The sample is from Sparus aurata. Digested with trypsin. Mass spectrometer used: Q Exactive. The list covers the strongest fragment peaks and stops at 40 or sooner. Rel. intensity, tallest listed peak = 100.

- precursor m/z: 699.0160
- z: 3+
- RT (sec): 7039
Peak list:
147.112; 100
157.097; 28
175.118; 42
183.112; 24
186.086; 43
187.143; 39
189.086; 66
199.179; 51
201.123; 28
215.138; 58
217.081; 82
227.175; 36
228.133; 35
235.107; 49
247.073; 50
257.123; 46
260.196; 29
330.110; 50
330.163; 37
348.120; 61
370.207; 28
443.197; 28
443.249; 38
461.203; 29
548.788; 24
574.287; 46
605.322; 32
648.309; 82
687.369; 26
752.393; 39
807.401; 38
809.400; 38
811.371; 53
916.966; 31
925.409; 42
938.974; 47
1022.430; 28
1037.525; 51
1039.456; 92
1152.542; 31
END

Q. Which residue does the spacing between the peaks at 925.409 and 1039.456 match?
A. Observed difference: 114.047. Matching residue: asparagine (N). Residue mass: 114.043.

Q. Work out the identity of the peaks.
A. 147.112 y1 | 186.086 int(GQ) | 187.143 int(TL-28) | 189.086 int(DT-28) | 199.179 int(LL-28) | 215.138 int(TL) | 217.081 int(DT) | 227.175 int(LL) | 228.133 int(IN) | 247.073 b2 | 257.123 int(AGQ) | 330.110 b3-18 | 330.163 int(DTL) | 348.120 b3 | 370.207 int(IAGQ) | 443.197 b4-18 | 443.249 int(DTLL) | 461.203 b4 | 574.287 b5 | 648.309 y5 | 687.369 b6 | 809.400 y14-17^2 | 811.371 y6 | 925.409 y7 | 1022.430 y8-17 | 1039.456 y8 | 1152.542 y9

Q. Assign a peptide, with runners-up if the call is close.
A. MDTLLIAGQINNYC[Carbamidomethyl]QNVK
Assignment confidence: 99%

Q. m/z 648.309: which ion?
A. m/z 648.309 is identified as y5, representing the last 5 residues (CQNVK), charge 1+.

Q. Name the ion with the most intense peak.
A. What appears at m/z 147.112 is y1, namely the last residue (K), charge 1+.

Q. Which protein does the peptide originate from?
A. Eukaryotic translation initiation factor 3 subunit H (EIF3H, A0A671X6M8), residues 310 to 327.

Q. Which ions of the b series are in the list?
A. b2, b3, b4, b5 and b6.